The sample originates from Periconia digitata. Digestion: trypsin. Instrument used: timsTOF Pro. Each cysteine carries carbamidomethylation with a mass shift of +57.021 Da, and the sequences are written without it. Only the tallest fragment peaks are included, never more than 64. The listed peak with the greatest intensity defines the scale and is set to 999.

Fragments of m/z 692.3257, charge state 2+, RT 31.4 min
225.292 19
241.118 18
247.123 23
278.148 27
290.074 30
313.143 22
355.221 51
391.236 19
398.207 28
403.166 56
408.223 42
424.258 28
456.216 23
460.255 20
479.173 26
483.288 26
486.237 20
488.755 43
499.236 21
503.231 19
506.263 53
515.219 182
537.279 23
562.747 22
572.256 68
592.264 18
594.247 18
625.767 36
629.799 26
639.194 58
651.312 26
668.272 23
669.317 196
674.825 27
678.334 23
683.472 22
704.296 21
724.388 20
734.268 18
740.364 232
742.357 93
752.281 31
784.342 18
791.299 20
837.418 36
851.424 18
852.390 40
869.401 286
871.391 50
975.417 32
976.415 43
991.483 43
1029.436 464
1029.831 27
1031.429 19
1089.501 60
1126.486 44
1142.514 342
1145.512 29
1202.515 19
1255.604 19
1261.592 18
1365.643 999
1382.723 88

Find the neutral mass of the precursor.
From (m/z − 1.00728) × 2 we get 1382.637 Da.

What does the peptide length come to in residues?
It has 11 residues.

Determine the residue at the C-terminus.
Lysine, K.

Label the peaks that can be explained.
y2 +MK = 278.148; y3 +I = 391.236; y4 +D = 506.263; y5 +Y = 669.317; y6 +A = 740.364; y7 +E = 869.401; y8 +C = 1029.436; y8(2+) = 515.219; y9 +I = 1142.514; y10 +L = 1255.604; y5-H2O = 651.312; y7-NH3 = 852.390; y9-H2O(2+) = 562.747; b8-H2O = 975.417; b8-NH3 = 976.415; b9-NH3 = 1089.501; int(EAYD) = 479.173

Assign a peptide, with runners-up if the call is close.
1) QLICEAYDIMK | 0.99

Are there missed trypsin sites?
No, none.

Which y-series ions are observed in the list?
y2, y3, y4, y5, y6, y7, y8, y9 and y10.